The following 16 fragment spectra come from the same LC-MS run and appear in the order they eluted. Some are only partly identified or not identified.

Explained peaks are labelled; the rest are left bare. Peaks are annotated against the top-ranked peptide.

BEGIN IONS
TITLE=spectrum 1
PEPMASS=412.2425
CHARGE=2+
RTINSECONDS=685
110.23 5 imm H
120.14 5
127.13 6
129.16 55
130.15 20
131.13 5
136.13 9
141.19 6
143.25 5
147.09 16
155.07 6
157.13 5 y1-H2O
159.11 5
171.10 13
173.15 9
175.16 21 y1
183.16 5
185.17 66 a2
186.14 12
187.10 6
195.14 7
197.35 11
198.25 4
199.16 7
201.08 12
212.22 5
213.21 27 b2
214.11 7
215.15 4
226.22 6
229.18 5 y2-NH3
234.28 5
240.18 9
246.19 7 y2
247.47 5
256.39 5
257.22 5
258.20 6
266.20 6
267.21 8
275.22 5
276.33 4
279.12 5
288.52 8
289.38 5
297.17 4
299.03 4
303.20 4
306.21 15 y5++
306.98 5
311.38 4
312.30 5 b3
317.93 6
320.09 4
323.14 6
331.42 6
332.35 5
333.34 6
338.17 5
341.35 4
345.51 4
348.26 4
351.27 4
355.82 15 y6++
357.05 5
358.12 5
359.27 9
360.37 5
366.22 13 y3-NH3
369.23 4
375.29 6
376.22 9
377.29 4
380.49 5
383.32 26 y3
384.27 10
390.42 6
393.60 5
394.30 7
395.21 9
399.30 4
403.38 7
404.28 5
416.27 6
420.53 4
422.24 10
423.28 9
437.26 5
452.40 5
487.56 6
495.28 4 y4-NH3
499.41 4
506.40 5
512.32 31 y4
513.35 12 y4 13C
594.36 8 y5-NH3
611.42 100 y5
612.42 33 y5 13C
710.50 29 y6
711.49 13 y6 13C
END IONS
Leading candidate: IVVEHAR
Probability correct: 85%
Close rivals: none found
Modifications: none; Precursor mass error: -0.9 ppm; Protein match: RRM domain-containing protein (A0A913XGF3)

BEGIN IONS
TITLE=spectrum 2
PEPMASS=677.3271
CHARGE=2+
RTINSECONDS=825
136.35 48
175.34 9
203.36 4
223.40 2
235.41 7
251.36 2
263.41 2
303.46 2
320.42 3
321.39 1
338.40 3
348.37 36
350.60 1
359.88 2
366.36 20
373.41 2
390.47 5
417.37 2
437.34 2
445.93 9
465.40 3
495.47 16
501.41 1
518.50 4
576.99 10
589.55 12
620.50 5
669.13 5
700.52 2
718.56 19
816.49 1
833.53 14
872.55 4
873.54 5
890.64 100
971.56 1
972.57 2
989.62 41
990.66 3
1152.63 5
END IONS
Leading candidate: unknown

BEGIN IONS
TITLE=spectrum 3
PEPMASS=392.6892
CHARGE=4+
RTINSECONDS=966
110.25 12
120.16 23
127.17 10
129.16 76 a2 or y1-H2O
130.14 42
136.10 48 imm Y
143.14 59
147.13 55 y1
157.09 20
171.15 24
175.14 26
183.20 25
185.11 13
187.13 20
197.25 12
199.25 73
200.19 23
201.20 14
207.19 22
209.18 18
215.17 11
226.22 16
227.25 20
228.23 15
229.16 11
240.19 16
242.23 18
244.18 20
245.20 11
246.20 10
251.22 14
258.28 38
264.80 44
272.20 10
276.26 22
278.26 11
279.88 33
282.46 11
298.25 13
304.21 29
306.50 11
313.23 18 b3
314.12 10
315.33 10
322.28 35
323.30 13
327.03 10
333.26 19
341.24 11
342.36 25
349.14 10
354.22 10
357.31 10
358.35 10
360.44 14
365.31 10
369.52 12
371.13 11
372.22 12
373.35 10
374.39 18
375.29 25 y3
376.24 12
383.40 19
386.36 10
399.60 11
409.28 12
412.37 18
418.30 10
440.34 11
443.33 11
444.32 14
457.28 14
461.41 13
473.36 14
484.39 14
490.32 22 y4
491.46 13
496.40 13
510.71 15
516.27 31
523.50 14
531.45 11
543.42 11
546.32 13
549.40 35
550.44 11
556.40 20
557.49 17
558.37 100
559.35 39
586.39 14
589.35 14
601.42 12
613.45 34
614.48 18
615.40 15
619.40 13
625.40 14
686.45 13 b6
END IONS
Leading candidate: GVREPM(ox)DIYDDIK with an M+1 precursor
Probability correct: 25%
Close rivals: QEETASSNLGNVYR (15%)
Different peptides fit this precursor.

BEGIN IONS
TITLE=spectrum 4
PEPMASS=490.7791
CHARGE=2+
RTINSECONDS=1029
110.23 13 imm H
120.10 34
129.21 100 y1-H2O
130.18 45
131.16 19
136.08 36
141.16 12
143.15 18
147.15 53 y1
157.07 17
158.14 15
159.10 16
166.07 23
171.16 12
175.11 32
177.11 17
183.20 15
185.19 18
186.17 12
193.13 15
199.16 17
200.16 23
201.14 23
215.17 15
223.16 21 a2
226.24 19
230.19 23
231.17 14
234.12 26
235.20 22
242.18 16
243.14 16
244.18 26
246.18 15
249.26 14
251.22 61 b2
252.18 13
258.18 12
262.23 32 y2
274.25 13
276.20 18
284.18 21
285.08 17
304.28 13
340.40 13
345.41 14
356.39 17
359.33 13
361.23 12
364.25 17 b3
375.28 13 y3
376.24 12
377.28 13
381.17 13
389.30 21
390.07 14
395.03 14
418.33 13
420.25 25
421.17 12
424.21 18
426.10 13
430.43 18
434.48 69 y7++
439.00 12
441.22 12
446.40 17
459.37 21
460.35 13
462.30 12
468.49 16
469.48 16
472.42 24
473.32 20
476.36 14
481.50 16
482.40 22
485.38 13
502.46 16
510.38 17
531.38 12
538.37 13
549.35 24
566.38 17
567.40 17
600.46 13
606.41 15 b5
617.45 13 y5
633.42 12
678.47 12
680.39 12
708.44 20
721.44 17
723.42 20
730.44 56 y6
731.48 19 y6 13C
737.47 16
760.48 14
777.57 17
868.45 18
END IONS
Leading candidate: LHLQNIDK
Probability correct: 90%
Close rivals: none found
Modifications: none; Precursor mass error: -1.5 ppm; Protein match: protein-ribulosamine 3-kinase (A0A913XD94)

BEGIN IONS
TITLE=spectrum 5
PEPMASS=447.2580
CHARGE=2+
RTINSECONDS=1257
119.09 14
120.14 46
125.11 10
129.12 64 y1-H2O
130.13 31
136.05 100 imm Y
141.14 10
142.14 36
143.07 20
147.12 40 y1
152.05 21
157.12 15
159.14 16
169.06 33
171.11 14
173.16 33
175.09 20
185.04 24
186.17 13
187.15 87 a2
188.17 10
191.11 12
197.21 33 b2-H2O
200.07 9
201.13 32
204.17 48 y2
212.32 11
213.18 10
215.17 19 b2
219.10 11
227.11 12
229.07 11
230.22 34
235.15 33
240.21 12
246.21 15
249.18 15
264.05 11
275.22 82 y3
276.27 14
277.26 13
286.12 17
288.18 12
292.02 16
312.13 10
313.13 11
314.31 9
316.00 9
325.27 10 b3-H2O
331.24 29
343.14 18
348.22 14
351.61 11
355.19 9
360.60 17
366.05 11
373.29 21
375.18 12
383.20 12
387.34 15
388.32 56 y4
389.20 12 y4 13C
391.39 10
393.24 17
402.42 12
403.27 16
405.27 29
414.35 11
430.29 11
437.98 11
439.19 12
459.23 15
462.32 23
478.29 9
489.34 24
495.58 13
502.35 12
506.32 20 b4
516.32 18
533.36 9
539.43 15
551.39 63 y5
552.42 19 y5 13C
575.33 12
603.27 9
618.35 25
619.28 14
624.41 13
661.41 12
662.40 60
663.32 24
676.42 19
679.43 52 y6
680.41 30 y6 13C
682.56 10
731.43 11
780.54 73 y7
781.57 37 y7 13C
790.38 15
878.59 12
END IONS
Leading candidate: LTQYLAGK
Probability correct: 99%
Close rivals: none found
Modifications: none; Precursor mass error: -0.4 ppm; Protein match: Sodium/potassium-transporting ATPase subunit beta (A0A913XFG6)

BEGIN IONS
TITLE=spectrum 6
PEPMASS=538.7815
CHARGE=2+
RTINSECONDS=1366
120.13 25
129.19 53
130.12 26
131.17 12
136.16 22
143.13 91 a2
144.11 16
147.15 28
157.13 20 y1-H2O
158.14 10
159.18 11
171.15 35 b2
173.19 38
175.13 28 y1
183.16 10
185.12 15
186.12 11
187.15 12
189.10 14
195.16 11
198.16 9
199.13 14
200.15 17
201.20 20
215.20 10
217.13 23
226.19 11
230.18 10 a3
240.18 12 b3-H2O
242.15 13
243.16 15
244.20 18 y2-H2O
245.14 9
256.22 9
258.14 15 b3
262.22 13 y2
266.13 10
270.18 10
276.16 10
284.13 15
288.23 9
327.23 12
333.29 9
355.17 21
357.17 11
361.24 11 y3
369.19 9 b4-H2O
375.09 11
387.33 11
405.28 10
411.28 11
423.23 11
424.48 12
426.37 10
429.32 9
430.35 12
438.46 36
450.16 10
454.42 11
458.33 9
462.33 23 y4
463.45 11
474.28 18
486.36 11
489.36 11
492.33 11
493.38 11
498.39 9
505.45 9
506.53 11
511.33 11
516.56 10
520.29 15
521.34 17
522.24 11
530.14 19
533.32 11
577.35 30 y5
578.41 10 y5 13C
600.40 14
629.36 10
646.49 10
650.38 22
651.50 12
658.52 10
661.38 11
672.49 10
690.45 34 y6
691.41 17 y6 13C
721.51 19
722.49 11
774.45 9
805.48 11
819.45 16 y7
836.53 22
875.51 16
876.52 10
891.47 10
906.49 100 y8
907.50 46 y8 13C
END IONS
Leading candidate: AVSELDTVSR
Probability correct: 99%
Close rivals: none found
Modifications: none; Precursor mass error: -2.3 ppm; Protein match: Uncharacterized protein (A0A913WWD4)

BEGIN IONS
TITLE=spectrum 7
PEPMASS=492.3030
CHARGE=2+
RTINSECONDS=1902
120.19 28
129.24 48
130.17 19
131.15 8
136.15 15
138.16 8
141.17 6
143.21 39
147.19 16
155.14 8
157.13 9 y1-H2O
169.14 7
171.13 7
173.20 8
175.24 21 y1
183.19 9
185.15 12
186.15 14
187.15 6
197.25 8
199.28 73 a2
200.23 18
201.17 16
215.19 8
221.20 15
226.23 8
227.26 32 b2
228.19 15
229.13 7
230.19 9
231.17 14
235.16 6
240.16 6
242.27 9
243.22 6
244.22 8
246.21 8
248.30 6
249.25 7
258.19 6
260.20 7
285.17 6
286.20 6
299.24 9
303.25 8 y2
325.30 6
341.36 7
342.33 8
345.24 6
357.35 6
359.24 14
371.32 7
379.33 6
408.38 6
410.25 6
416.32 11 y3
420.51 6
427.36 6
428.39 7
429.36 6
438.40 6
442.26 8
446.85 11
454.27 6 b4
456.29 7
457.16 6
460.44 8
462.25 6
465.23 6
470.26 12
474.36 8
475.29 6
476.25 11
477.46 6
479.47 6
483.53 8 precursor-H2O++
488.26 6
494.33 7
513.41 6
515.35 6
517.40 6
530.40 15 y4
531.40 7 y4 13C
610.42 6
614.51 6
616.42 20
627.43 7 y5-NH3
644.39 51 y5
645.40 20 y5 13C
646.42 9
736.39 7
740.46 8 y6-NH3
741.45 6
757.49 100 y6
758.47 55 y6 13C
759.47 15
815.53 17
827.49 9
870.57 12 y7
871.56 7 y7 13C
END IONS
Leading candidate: LIINNLQR
Probability correct: 98%
Close rivals: none found
Modifications: none; Precursor mass error: -0.9 ppm; Protein match: Uncharacterized protein (A0A913XDE6)

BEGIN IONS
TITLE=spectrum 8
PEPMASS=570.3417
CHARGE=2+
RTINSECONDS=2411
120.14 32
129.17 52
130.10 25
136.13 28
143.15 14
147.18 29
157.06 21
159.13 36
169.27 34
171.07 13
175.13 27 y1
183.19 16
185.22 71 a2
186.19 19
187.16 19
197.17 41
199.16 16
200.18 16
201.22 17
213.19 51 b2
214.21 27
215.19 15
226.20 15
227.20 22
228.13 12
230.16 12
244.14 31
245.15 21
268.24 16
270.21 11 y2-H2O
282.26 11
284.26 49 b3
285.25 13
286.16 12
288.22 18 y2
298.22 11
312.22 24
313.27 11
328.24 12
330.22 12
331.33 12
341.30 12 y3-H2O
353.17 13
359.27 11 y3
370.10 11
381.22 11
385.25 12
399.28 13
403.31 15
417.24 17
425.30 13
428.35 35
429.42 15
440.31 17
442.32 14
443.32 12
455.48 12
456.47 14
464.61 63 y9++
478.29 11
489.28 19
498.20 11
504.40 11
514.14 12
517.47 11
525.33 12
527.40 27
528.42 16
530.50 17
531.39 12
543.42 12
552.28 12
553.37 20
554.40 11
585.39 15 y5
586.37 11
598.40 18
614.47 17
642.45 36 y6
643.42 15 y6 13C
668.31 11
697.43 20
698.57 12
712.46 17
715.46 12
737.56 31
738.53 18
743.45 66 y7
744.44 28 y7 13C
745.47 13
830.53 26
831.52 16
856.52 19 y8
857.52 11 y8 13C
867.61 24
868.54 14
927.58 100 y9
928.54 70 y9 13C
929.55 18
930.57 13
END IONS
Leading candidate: IVAITGPEALR
Probability correct: 98%
Close rivals: none found
Modifications: none; Precursor mass error: -1.9 ppm; Protein match: Alanine--tRNA ligase (A0A913XWS2)

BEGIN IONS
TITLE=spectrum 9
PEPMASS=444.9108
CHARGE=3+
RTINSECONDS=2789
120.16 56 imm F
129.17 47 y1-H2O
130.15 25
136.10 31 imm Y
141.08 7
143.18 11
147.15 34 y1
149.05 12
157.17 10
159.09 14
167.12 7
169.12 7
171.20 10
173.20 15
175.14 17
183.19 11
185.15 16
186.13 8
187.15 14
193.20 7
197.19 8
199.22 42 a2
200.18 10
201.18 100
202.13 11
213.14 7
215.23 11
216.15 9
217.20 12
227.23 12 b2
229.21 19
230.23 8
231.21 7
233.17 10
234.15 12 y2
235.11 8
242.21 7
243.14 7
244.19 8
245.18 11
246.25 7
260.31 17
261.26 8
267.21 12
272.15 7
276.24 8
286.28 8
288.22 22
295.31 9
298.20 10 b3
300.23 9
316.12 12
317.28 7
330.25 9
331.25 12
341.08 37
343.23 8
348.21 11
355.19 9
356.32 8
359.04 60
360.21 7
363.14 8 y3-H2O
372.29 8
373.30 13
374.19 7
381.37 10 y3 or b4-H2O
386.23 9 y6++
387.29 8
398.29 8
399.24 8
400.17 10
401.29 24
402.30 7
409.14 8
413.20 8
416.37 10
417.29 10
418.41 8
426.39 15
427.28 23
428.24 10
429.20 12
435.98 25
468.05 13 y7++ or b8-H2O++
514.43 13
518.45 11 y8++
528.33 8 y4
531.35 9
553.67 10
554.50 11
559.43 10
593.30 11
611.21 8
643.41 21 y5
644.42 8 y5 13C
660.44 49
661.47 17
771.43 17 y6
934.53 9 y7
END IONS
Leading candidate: LIATYKDFFSK
Probability correct: 99%
Close rivals: none found
Modifications: none; Precursor mass error: -1.5 ppm

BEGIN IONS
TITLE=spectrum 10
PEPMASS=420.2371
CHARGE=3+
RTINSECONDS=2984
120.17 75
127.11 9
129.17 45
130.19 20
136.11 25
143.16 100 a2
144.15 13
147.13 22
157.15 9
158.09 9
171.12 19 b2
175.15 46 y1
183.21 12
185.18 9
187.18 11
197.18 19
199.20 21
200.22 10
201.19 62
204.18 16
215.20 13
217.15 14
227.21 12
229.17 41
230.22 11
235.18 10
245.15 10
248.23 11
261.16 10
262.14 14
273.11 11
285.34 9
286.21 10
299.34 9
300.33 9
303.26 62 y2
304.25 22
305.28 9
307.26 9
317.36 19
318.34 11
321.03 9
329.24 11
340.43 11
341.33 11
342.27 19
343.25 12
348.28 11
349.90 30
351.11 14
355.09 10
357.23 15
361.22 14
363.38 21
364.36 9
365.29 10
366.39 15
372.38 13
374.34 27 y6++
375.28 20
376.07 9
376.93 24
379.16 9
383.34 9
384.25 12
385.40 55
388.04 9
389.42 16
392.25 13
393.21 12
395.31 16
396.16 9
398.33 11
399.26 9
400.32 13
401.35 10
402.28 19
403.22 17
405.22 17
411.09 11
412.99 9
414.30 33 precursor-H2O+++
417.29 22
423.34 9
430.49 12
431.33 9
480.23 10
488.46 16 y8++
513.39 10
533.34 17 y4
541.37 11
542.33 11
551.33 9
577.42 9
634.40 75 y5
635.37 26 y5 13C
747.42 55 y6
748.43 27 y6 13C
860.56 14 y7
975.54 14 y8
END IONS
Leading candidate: GLIDIITDDKR
Probability correct: 95%
Close rivals: none found
Modifications: none; Precursor mass error: -2.7 ppm; Protein match: 15-hydroxyprostaglandin dehydrogenase [NAD(+)] (A0A913XW87)

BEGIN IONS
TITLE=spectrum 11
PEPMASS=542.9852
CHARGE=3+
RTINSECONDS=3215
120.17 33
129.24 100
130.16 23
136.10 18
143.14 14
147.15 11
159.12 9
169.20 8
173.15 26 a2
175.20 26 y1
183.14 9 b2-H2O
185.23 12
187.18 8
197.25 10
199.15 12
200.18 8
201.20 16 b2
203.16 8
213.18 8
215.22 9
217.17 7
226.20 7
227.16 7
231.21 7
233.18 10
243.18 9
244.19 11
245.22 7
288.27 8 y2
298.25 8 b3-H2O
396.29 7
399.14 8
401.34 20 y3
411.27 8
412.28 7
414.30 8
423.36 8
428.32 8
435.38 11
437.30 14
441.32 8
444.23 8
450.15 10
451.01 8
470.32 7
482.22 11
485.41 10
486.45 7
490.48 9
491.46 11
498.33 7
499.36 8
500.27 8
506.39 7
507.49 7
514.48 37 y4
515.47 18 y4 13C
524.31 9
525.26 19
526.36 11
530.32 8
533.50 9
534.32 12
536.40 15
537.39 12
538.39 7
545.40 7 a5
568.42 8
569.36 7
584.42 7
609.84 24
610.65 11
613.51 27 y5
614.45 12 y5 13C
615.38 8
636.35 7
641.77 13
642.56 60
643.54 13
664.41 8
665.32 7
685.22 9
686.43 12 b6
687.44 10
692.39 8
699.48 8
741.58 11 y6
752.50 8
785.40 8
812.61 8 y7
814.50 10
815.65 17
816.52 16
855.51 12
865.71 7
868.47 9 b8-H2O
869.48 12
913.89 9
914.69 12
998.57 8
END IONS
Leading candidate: TVDKELEAQVILLR
Probability correct: 99%
Close rivals: none found
Modifications: none; Precursor mass error: -0.9 ppm; Protein match: AH domain-containing protein (A0A913XGU5)

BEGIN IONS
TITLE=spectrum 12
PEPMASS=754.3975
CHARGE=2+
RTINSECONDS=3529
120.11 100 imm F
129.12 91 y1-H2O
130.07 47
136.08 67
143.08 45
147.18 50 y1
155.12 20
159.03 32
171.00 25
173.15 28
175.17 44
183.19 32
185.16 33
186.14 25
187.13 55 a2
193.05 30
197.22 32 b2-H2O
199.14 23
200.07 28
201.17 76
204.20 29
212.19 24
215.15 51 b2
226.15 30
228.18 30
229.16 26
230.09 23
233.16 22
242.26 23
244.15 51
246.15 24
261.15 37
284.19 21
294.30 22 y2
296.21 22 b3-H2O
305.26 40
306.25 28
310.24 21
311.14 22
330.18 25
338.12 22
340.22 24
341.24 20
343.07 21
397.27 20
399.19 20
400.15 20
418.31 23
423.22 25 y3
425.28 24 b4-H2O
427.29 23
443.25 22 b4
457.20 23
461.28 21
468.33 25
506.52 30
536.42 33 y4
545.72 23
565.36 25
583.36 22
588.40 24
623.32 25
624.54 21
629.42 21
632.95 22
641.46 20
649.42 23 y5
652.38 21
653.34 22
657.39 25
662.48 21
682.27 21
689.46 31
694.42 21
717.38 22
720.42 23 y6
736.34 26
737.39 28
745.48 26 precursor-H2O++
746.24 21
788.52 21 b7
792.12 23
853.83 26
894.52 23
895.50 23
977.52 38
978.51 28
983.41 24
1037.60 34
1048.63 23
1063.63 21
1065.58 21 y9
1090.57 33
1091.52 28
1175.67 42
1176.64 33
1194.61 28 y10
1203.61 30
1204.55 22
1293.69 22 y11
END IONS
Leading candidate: ITVEEDTAILEFK
Probability correct: 99%
Close rivals: none found
Modifications: none; Precursor mass error: -0.9 ppm; Protein match: non-specific serine/threonine protein kinase (A0A913YCT5)

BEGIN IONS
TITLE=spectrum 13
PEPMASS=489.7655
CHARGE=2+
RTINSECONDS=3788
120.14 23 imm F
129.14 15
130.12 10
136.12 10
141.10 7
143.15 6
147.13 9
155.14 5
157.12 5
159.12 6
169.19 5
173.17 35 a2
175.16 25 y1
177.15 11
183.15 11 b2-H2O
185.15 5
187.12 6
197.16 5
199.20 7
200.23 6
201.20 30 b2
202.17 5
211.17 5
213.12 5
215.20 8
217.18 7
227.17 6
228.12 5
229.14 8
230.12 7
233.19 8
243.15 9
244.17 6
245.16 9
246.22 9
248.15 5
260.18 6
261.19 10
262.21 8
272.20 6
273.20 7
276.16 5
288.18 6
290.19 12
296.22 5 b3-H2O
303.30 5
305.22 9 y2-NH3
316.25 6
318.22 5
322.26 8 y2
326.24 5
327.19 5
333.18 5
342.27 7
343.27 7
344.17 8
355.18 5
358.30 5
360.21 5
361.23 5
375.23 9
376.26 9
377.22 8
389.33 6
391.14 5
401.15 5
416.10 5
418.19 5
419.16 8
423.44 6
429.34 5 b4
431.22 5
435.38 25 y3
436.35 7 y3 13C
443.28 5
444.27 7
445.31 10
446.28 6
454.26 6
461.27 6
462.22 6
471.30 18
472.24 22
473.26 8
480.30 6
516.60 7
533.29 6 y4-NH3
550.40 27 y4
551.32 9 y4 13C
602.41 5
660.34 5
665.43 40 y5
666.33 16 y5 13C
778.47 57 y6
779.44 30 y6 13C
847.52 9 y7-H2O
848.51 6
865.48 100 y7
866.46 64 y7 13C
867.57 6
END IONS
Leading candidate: ISLDDIFR
Probability correct: 98%
Close rivals: none found
Modifications: none; Precursor mass error: -1.8 ppm; Protein match: Laminin subunit beta-1 (A0A913YM85)

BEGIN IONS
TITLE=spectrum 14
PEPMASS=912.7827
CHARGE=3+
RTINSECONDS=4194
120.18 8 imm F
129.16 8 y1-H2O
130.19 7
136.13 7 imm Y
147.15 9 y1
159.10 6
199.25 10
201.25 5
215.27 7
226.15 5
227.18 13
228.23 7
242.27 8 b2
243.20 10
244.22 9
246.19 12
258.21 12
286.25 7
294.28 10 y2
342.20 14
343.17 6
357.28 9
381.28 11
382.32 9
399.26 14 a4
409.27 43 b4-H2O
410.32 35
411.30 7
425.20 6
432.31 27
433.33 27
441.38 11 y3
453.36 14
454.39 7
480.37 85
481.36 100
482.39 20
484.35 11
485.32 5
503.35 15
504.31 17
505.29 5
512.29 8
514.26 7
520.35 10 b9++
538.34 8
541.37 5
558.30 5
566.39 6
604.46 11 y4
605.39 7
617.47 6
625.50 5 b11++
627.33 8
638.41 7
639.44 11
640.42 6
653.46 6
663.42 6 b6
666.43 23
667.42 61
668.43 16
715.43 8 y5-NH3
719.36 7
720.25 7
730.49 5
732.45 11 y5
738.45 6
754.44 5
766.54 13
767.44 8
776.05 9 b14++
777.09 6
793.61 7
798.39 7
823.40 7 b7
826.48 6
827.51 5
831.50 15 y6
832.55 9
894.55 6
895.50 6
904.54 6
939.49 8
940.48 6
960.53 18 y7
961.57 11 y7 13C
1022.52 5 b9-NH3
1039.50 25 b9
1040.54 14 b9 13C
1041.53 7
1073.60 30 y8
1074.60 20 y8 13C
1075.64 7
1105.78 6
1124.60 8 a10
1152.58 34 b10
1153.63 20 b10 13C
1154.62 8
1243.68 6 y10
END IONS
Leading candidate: IQNAVHC(cam)TDLPEDGILEVQYFFK
Probability correct: 99%
Close rivals: none found
Modifications: carbamidomethylation on C7; Precursor mass error: -0.1 ppm; Protein match: DM10 domain-containing protein (A0A913X9M4)

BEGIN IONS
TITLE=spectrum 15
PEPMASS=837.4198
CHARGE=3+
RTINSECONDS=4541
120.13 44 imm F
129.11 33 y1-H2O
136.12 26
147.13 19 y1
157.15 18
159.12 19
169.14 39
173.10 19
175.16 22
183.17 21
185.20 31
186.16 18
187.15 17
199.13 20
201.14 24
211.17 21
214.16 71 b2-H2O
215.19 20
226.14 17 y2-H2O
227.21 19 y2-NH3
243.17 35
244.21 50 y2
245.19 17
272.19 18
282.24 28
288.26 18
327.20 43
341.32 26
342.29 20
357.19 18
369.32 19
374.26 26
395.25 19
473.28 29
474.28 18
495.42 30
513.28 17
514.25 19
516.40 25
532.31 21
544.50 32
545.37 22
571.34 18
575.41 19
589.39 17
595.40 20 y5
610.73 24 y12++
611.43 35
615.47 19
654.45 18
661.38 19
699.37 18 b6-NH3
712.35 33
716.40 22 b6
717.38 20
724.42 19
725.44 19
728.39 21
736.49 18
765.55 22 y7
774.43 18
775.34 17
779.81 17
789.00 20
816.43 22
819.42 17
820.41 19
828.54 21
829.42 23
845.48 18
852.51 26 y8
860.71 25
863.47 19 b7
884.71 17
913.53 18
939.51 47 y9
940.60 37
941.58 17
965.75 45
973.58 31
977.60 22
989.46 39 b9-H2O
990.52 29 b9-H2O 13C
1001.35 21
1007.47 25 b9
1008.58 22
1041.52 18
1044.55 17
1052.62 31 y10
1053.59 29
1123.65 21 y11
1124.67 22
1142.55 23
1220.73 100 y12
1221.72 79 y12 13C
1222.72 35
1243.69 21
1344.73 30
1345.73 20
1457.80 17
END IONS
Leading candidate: AC(cam)NQNQFGSVALPAISSGIFGFPK
Probability correct: 99%
Close rivals: none found
Modifications: carbamidomethylation on C2; Precursor mass error: -1.9 ppm; Protein match: Macro domain-containing protein (A0A913X263)

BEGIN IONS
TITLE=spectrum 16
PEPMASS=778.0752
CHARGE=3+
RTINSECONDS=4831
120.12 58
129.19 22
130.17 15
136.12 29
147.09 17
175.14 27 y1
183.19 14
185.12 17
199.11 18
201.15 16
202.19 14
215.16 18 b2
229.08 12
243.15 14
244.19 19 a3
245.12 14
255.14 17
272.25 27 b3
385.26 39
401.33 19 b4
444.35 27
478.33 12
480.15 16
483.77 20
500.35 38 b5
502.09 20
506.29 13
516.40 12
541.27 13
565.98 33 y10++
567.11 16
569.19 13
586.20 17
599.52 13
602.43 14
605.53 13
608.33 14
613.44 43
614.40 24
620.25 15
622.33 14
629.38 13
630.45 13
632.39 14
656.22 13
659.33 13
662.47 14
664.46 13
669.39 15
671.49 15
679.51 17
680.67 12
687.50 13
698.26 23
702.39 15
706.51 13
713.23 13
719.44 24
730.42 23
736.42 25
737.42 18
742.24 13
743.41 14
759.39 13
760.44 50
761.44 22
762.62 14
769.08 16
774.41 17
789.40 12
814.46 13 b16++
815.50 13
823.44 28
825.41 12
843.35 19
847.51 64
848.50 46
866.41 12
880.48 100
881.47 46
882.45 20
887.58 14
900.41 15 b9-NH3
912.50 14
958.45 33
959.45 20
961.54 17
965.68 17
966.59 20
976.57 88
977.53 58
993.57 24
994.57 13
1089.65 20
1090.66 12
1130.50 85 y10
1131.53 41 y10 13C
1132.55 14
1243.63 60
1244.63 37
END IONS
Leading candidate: TLGEVQSAMGLDSKLPSESKVR
Probability correct: 35%
Close rivals: TIINM(ox)MKQIFSEHGIPTTVR (10%)
Different peptides fit this precursor.

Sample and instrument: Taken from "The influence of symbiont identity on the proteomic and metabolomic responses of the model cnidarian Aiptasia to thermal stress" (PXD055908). The specimen is from Exaiptasia diaphana. Experimental condition: material: host tissue fraction (symbionts removed). The digesting enzyme was trypsin. MS/MS on Orbitrap Fusion Lumos, fragmentation by HCD. Fragment masses are of low resolution, good to about 0.5 m/z.